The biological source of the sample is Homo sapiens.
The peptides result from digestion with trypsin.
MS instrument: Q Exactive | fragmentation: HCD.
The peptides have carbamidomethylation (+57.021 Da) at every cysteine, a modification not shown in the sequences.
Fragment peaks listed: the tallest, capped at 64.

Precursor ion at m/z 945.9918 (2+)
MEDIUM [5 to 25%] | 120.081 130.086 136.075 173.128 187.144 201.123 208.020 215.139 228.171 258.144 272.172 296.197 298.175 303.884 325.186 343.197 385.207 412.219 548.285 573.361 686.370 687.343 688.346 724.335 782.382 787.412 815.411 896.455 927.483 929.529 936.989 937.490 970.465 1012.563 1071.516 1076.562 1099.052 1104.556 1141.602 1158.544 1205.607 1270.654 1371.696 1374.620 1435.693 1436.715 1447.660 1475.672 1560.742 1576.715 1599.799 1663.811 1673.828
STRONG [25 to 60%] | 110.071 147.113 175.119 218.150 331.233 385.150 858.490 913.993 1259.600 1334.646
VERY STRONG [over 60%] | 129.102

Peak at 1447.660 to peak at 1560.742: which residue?
The spacing comes out at 113.082. That corresponds to leucine or isoleucine (L/I), residue mass 113.084.

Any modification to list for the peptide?
Yes. What should be reported: deamidation on N3 and oxidation on M8.

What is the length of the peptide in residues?
Residue count: 17.

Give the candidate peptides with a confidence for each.
VKN[+0.9840]LTEEM[+15.9949]AGLDEIIAK [99%]

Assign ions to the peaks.
- y_1-H2O, 129.102
- y_1-NH3, 130.086
- y_1, 147.113
- y_2-NH3, 201.123
- y_2, 218.150
- b_2, 228.171
- b_3-H2O, 325.186
- y_3, 331.233
- b_3, 343.197
- y_5, 573.361
- b_6, 686.370
- b_13 2+, 724.335
- b_7, 815.411
- y_8, 858.490
- y_16 2+, 896.455
- precursor-CH4SO 2+, 913.993
- y_9, 929.529
- precursor-H2O 2+, 936.989
- y_10-CH4SO, 1012.563
- y_10, 1076.562
- y_11-CH4SO, 1141.602
- y_11, 1205.607
- y_12-CH4SO, 1270.654
- y_12, 1334.646
- y_13-CH4SO, 1371.696
- y_13, 1435.693
- b_13, 1447.660
- b_14, 1560.742
- y_15-CH4SO, 1599.799
- y_15, 1663.811
- b_15, 1673.828

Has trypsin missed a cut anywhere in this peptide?
After K2; 1 in total.

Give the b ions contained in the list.
b2, b3, b6, b7, b13, b14 and b15.

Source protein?
Myosin-6 (MYH6, P13533), residues 977 to 993; number of other genes with the same peptide: 1.

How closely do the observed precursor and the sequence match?
The calculated m/z comes out at 945.9901, for an error of +1.8 ppm.